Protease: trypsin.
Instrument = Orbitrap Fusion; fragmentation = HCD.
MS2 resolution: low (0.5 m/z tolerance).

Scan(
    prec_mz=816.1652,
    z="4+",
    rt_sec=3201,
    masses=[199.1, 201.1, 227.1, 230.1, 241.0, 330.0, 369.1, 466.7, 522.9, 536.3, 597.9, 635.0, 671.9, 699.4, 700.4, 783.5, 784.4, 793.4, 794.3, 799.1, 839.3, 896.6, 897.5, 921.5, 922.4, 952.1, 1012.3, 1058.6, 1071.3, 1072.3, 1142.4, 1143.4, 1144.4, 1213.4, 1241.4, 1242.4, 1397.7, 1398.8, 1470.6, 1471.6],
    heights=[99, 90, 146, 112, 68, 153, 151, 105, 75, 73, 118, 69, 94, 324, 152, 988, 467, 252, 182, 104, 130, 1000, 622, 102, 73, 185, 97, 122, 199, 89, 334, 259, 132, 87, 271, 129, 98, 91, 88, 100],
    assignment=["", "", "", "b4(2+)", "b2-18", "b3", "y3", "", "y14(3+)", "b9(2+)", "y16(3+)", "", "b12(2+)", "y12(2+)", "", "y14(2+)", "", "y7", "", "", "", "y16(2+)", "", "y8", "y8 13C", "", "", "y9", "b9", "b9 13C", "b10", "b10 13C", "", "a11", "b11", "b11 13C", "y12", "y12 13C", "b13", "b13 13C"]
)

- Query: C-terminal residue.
  R, that is, arginine.

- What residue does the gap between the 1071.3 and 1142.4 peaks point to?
  A difference of 71.1 is observed; it matches alanine (A), residue mass 71.0.

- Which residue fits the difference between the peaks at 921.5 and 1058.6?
  The residue mass of histidine (H) is 137.1, which matches the gap of 137.1.

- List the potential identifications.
  [Acetyl]-SEAEPRETEAVTQPEPAPEIHKPDIVPPR, very high, 99%